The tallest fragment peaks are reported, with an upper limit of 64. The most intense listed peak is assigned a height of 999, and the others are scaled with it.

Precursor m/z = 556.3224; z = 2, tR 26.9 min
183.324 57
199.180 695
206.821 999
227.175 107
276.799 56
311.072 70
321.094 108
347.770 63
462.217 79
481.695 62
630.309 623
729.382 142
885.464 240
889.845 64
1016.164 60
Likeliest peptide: IIGVVPAEGEK (prob. 90%)
Mods: none
Formula: C50H86N12O16
Calculated monoisotopic mass: 1110.6285 Da
Precursor error: +1.6 ppm
Bond coverage: 4 of 10
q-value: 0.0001
Taxon: Pyrococcus furiosus
Observed mass: 1110.630 Da
Residues the ladder does not order: G3-V4, P6-A7, E8-K11
Peak labels:
183.324 57 none
199.180 695 a2
206.821 999 none
227.175 107 b2
276.799 56 none
311.072 70 none
321.094 108 none
347.770 63 none
462.217 79 y4
481.695 62 none
630.309 623 y6
729.382 142 y7
885.464 240 y9
889.845 64 none
1016.164 60 none

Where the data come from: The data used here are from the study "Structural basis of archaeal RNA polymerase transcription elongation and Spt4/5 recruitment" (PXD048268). Organism: Pyrococcus furiosus. Sample conditions: material: His-tag affinity eluate from cell lysate; genotype: His-tagged rpoD (RNA polymerase subunit D); treatment: pulldown bait: His-tagged RNA polymerase; time: 12 hours growth; medium: half-strength SME with yeast extract, peptone, pyruvate; setting: 95 °C, anaerobic. Proteins were proteolysed with trypsin. Instrument = Q Exactive HF.